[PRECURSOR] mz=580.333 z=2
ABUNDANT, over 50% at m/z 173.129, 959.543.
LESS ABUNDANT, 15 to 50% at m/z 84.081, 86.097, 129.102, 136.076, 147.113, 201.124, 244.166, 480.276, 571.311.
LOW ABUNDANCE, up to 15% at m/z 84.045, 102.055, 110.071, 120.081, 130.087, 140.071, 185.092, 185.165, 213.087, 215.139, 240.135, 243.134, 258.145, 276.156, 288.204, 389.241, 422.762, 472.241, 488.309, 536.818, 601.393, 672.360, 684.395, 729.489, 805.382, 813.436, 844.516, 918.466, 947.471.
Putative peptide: SIN[Deamidated]DKIVIEK
Posterior probability: 99%
Elemental formula: C51H90N12O18
Theoretical neutral mass: 1158.6496 Da
Cleavages seen: 9 of 9
Neutral mass: 1158.651 Da
Residues whose order the peaks leave open: none
Peak annotations:
ion	m/z
imm. E-H2O	84.045
imm. K-NH3	84.081
imm. L/I	86.097
imm. E	102.055
y1-H2O	129.102
y1-NH3	130.087
y1	147.113
a2	173.129
b2	201.124
int. IE-CO	215.139
int. IE	243.134
y2-H2O	258.145
y2	276.156
y3	389.241
y7²⁺	422.762
int. IN[Deamidated]DK	472.241
y8²⁺	480.276
y4	488.309
y9²⁺	536.818
y5	601.393
b6	672.360
y6	729.489
y7	844.516
y8	959.543

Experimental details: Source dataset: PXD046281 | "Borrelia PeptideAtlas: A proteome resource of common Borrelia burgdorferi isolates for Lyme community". The sample is from Borreliella burgdorferi. Sample details: run type: fraction series; strain: B31-5A4; extract: total proteome, high pH reversed-phase fractionation; fraction: fraction 8.